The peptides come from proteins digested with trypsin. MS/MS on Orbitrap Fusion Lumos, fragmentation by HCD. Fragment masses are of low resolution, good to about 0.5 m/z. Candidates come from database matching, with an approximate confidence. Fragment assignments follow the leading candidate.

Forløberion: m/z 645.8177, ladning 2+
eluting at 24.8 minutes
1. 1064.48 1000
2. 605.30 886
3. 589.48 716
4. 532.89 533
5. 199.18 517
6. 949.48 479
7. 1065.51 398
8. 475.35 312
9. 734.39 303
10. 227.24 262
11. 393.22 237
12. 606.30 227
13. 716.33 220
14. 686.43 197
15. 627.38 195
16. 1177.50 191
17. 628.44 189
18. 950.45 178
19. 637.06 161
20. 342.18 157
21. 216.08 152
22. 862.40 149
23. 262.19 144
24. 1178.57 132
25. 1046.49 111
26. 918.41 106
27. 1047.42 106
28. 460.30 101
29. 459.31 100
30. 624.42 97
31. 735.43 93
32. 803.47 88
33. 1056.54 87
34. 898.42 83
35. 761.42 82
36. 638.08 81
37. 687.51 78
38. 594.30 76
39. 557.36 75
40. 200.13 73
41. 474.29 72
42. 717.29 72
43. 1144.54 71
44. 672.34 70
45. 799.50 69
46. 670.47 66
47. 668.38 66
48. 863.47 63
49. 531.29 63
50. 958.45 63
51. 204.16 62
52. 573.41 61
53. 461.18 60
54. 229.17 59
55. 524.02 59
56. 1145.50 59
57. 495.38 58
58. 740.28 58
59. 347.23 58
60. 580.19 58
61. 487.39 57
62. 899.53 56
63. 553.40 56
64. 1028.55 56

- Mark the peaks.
  262.19 y2 +DK; 393.22 y3 +M; 605.30 y5 +PD; 734.39 y6 +E; 862.40 y7 +K; 949.48 y8 +S; 475.35 y8^2; 1064.48 y9 +D; 532.89 y9^2; 1177.50 y10 +L; 589.48 y10^2; 227.24 b2 +IL; 342.18 b3 +D; 557.36 b5 +SK; 686.43 b6 +E; 898.42 b8 +PD; 1144.54 b10 +MD; 716.33 y6-H2O; 1046.49 y9-H2O; 668.38 b6-H2O; 199.18 a2; 637.06 precursor-H2O^2; 606.30 y5+i; 687.51 b6+i; 735.43 y6+i; 863.47 y7+i; 899.53 b8+i; 950.45 y8+i; 1065.51 y9+i; 1145.50 b10+i; 1178.57 y10+i

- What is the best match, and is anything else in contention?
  {"ILDSKEPDMDK": "99%"}

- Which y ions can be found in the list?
  y2, y3, y5, y6, y7, y8, y9 and y10.

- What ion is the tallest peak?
  m/z 1064.48: y9, the last 9 residues (DSKEPDMDK), charge 1+.

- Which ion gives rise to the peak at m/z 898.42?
  m/z 898.42 is due to b8, that is, the first 8 residues (ILDSKEPD), charge 1+.

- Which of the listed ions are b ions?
  b2, b3, b5, b6, b8 and b10.